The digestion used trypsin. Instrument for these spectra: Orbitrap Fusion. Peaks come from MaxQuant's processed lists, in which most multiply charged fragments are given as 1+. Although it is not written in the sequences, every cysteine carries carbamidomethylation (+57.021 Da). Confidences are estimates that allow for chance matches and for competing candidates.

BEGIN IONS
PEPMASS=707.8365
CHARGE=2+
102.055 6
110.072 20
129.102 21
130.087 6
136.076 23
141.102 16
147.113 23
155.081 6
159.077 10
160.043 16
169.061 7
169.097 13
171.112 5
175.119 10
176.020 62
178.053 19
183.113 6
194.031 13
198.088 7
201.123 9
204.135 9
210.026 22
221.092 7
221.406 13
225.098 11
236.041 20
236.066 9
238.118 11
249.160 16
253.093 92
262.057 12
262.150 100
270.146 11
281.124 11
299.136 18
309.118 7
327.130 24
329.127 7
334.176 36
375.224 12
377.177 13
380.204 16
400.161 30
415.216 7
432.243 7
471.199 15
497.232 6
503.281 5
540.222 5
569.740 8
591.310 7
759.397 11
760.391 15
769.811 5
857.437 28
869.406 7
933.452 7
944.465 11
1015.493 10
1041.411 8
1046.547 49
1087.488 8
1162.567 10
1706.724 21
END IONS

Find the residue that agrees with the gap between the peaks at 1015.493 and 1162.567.
The distance between the peaks is 147.074, which fits the residue mass of phenylalanine (F), 147.068.

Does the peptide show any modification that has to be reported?
Modifications to report: none.

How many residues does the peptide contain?
Residue count: 14.

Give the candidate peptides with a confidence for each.
DHFASPGAEAAVDK (0.99)

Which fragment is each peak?
- 102.055: imm. E
- 110.072: imm. H
- 129.102: y1-18
- 130.087: y1-17
- 147.113: y1
- 225.098: a2
- 253.093: b2
- 400.161: b3
- 415.216: y4-17
- 432.243: y4
- 471.199: b4
- 497.232: int. PGAEAA
- 503.281: y5
- 540.222: b5-18
- 760.391: y8
- 857.437: y9
- 944.465: y10
- 1015.493: y11
- 1162.567: y12

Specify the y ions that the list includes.
y1, y4, y5, y8, y9, y10, y11 and y12.